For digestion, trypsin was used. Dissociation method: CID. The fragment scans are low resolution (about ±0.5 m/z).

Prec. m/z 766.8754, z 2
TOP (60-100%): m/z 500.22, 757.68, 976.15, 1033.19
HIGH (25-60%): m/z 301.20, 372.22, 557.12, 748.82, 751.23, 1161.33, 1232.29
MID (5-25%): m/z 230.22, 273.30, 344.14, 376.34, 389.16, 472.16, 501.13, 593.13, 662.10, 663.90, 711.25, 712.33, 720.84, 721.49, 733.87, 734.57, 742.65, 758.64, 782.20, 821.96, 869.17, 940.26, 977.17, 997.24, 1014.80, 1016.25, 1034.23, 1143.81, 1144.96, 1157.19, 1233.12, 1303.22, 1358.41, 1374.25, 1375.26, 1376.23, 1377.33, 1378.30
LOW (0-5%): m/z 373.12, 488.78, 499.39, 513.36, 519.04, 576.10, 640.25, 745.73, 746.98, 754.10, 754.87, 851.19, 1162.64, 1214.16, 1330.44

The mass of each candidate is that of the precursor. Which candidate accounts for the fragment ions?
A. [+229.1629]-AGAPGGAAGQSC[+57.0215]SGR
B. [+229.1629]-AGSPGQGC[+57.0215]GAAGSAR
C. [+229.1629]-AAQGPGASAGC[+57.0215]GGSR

C, [+229.1629]-AAQGPGASAGC[+57.0215]GGSR. Matched b and y ions by option: 10 for A, 4 for B and 22 for C.

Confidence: near certain, 99%
Peak assignments:
b1	301.20
a2	344.14
b2	372.22
b2 isotope	373.12
a3	472.16
y11^2	488.78
b3	500.22
b3 isotope	501.13
y5-17	519.04
b4	557.12
y6-17	576.10
y6	593.13
y7	663.90
b6	711.25
b6 isotope	712.33
y8	751.23
p-18^2	757.68
b7	782.20
y9	821.96
b8-18	851.19
b8	869.17
b9	940.26
y11	976.15
y11 isotope	977.17
b10	997.24
y12-17	1016.25
y12	1033.19
y12 isotope	1034.23
b11	1157.19
y13	1161.33
y14	1232.29
y14 isotope	1233.12
a14	1330.44
b14	1358.41